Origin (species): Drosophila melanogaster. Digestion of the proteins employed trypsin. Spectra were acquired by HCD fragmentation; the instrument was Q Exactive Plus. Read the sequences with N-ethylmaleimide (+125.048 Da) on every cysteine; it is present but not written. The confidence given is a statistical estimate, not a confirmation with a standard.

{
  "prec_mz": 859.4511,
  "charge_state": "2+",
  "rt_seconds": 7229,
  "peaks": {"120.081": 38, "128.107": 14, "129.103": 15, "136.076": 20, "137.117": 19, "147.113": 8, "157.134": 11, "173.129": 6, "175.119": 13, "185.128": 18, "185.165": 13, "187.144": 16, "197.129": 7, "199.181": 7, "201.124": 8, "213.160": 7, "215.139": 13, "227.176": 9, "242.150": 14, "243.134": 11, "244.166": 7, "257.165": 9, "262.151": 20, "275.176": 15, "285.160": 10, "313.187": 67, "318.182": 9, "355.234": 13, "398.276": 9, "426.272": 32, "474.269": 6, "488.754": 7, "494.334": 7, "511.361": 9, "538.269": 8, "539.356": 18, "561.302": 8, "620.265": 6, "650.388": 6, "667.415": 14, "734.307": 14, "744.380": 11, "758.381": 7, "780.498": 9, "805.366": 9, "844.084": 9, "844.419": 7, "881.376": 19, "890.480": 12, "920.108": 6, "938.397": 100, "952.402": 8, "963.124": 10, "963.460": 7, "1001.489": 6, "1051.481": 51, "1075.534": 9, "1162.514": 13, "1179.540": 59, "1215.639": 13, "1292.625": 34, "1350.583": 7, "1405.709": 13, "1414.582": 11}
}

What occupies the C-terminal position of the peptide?
Arginine, i.e. R.

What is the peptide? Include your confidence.
1) LAQLLQLGFNENDSR | 99%

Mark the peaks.
- imm(F), 120.081
- a2+, 157.134
- y1+, 175.119
- b2+, 185.128
- int LL-CO, 199.181
- int LL, 227.176
- int QL, 242.150
- y2+, 262.151
- b3+, 313.187
- int LGF, 318.182
- int QLL, 355.234
- a4+, 398.276
- b4+, 426.272
- a5+, 511.361
- b5+, 539.356
- y5+, 620.265
- b6-NH3+, 650.388
- b6+, 667.415
- y6+, 734.307
- y13-H2O++, 758.381
- b7+, 780.498
- y7+, 881.376
- y8+, 938.397
- y9+, 1051.481
- y10-NH3+, 1162.514
- y10+, 1179.540
- y11+, 1292.625
- y12+, 1405.709

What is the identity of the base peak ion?
It is y8+ at m/z 938.397: the last 8 residues (GFNENDSR), charge 1+.

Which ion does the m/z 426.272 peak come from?
That's b4+ at m/z 426.272, in other words the first 4 residues (LAQL), charge 1+.

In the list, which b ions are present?
b2, b3, b4, b5, b6 and b7.

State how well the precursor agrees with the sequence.
Referenced to the computed m/z of 859.4470, the error is +4.7 ppm.